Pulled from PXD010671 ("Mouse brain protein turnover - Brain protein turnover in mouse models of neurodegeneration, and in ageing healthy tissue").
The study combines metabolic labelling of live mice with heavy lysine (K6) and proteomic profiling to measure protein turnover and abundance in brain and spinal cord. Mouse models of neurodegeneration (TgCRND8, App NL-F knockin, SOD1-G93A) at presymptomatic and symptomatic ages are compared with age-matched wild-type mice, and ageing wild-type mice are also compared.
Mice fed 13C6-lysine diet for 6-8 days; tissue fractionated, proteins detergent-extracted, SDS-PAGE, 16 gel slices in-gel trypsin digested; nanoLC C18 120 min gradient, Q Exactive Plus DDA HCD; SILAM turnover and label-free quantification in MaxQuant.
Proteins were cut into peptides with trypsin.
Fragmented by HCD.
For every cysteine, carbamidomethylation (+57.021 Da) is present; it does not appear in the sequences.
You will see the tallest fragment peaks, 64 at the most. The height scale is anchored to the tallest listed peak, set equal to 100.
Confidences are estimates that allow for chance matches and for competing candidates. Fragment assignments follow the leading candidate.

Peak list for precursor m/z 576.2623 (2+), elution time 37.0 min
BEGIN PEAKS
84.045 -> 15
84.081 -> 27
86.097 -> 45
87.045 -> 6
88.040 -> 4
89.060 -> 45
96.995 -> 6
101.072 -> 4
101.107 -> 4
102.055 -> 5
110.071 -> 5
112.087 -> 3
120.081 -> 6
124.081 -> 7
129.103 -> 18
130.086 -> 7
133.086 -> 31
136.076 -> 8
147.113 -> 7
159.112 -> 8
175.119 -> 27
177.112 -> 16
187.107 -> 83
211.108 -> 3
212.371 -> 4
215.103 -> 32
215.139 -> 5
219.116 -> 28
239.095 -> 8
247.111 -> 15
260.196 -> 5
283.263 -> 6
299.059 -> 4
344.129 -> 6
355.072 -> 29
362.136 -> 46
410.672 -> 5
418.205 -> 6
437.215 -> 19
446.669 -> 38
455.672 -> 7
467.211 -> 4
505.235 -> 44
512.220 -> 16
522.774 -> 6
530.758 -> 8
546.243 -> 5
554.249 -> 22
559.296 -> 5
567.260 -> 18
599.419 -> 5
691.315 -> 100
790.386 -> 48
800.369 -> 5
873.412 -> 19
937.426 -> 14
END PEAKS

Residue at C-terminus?
Residue: arginine (R).

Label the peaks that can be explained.
mz,ion
175.119,y1 +R
418.205,y3 +NE
505.235,y4 +S
691.315,y5 +W
790.386,y6 +V
937.426,y7 +M[Oxidation]
215.103,b2 +DV
362.136,b3 +M[Oxidation]
344.129,b3-H2O
88.040,a1
187.107,a2
567.260,precursor-H2O(2+)
219.116,VM[Oxidation]-CO internal
247.111,VM[Oxidation] internal
84.045,imm E-H2O
102.055,imm E
112.087,imm R-NH3

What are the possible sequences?
DVM[Oxidation]VWSNER [very high]

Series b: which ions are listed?
b2 and b3.

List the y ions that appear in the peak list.
y1, y3, y4, y5, y6 and y7.

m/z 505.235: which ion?
What appears at m/z 505.235 is y4, namely the last 4 residues (SNER), charge 1+.

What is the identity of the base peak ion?
Identity of m/z 691.315: y5 - the last 5 residues (WSNER), charge 1+.